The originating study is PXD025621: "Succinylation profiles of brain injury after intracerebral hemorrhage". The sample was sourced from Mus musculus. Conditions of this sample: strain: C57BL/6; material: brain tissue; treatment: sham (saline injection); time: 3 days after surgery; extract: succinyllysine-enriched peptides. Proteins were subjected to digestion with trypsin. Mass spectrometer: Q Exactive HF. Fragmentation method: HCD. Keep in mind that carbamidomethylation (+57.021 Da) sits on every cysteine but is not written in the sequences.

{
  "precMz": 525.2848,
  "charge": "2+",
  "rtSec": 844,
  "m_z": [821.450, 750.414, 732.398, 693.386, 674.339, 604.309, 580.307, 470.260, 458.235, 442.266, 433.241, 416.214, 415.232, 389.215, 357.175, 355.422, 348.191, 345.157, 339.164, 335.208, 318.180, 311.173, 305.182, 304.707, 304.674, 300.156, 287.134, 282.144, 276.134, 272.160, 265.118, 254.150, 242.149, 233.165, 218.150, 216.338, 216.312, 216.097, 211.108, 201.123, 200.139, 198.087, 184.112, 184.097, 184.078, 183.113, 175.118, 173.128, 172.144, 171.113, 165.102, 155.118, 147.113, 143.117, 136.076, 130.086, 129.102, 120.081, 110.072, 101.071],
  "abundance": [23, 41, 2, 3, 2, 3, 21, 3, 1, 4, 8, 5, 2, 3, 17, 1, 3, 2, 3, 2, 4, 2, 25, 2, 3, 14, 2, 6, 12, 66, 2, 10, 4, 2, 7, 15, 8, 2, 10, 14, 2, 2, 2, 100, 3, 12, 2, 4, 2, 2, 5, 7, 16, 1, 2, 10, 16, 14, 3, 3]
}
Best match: K(+100.02)AGIFQSAK
Confidence: 99%
Next best: nothing close
Mods: succinylation on K1 | Chemical formula: C47H76N12O15 | Calculated monoisotopic mass: 1048.5553 Da | Mass error: -0.3 ppm | Backbone bonds with an ion: 8 of 8 | Protein: Cytochrome c oxidase subunit 6C (Cox6c, Q9CPQ1) | Location: 68-76 | Measured neutral mass: 1048.555 Da | Order not shown by the fragments: none
What each peak is: 101.071 imm. Q; 120.081 imm. F; 129.102 y1-H2O; 130.086 y1-NH3; 143.117 internal-GI-CO; 147.113 y1; 171.113 internal-GI; 198.087 internal-QS-H2O; 200.139 y2-H2O; 201.123 a1; 216.097 internal-QS; 218.150 y2; 242.149 internal-AGI; 272.160 a2; 276.134 internal-FQ; 282.144 b2-H2O; 287.134 internal-QSA; 300.156 b2; 305.182 y3; 318.180 internal-GIF; 339.164 b3-H2O; 357.175 b3; 389.215 internal-IFQ; 415.232 y4-H2O; 416.214 y4-NH3; 433.241 y4; 442.266 a4; 470.260 b4; 580.307 y5; 693.386 y6; 732.398 y7-H2O; 750.414 y7; 821.450 y8